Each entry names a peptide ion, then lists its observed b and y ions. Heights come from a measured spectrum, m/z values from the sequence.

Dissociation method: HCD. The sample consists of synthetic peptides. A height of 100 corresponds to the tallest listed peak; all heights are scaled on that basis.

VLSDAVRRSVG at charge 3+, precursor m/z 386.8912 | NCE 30
```
175.11(1) <y2>
213.16(4) <b2>
372.73(39) <y7(2+)>
418.24(6) <y4>
430.24(4) <y8(2+)>
473.76(100) <y9(2+)>
492.78(1) <b9(2+)>
530.30(89) <y10(2+)>
```

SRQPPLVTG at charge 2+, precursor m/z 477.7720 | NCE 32
```
177.09(77) <y2>
235.13(7) <b4(2+)>
244.14(5) <b2>
276.16(3) <y3>
283.66(16) <b5(2+)>
340.20(7) <b6(2+)>
372.20(26) <b3>
389.73(7) <b7(2+)>
440.26(10) <b8(2+)>
469.25(5) <b4>
583.34(3) <y6>
679.39(100) <b6>
778.46(87) <b7>
```

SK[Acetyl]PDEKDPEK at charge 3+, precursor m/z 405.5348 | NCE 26
```
147.11(12) <y1>
258.14(50) <b2>
276.16(3) <y2>
308.67(2) <y5(2+)>
355.20(1) <b3>
364.18(26) <b6(2+)>
373.21(54) <y3>
421.70(3) <b7(2+)>
430.70(3) <y7(2+)>
470.22(15) <b4>
479.23(100) <y8(2+)>
488.24(7) <y4>
564.28(5) <y9(2+)>
599.27(2) <b5>
616.33(3) <y5>
727.36(1) <b6>
745.37(7) <y6>
842.39(1) <b7>
860.40(9) <y7>
```

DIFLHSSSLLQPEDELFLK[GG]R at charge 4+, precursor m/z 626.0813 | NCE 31
```
175.12(3) <y1>
229.12(3) <b2>
339.21(1) <y4(2+)>
417.26(5) <y2>
420.89(1) <y9(3+)>
530.34(8) <y3>
557.30(1) <b10(2+)>
626.33(100) <b5>
630.83(39) <y9(2+)>
677.41(12) <y4>
713.36(1) <b6>
734.38(1) <b13(2+)>
790.49(4) <y5>
887.43(6) <b8>
919.54(3) <y6>
1000.51(10) <b9>
1034.56(6) <y7>
1113.59(5) <b10>
1163.61(2) <y8>
1241.65(2) <b11>
1260.66(6) <y9>
```

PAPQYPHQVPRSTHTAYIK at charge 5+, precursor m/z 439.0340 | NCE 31
```
147.11(100) <y1>
169.10(99) <b2>
260.20(45) <y2>
266.15(3) <b3>
394.21(36) <b4>
423.26(39) <y3>
460.22(4) <b8(2+)>
487.25(3) <b13(3+)>
494.30(37) <y4>
513.28(66) <y13(3+)>
532.94(12) <b14(3+)>
545.63(41) <y14(3+)>
558.29(35) <b10(2+)>
587.32(23) <y10(2+)>
595.34(23) <y5>
599.98(16) <y15(3+)>
636.86(29) <y11(2+)>
675.02(5) <y17(3+)>
679.85(15) <b12(2+)>
682.35(9) <b18(3+)>
700.89(56) <y12(2+)>
769.42(34) <y13(2+)>
817.94(41) <y14(2+)>
```

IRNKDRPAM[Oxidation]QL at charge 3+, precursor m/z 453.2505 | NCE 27
```
132.10(14) <y1>
260.16(3) <y2>
314.18(4) <b5(2+)>
392.23(8) <b6(2+)>
476.28(17) <b8(2+)>
549.80(100) <b9(2+)>
613.82(96) <b10(2+)>
622.83(14) <y10(2+)>
627.36(4) <b5>
```

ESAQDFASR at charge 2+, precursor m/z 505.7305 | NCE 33
```
175.12(11) <y1>
217.08(8) <b2>
240.63(2) <y4(2+)>
262.15(26) <y2>
333.19(42) <y3>
362.17(5) <y6(2+)>
397.69(1) <y7(2+)>
480.26(69) <y4>
595.28(100) <y5>
723.34(32) <y6>
794.38(30) <y7>
881.41(8) <y8>
```

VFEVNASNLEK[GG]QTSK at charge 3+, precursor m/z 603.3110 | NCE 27
```
147.11(16) <y1>
234.14(13) <y2>
247.14(61) <b2>
335.19(17) <y3>
353.20(3) <y5(2+)>
376.19(30) <b3>
463.25(19) <y4>
474.26(7) <y7(2+)>
475.26(3) <b4>
574.80(17) <y9(2+)>
589.30(5) <b5>
610.32(19) <y10(2+)>
660.34(10) <b6>
667.34(60) <y11(2+)>
705.39(34) <y5>
716.87(50) <y12(2+)>
747.37(9) <b7>
781.39(100) <y13(2+)>
834.43(50) <y6>
854.93(59) <y14(2+)>
861.41(5) <b8>
947.52(22) <y7>
974.49(4) <b9>
1061.56(23) <y8>
1148.59(37) <y9>
1219.63(15) <y10>
1333.67(13) <y11>
```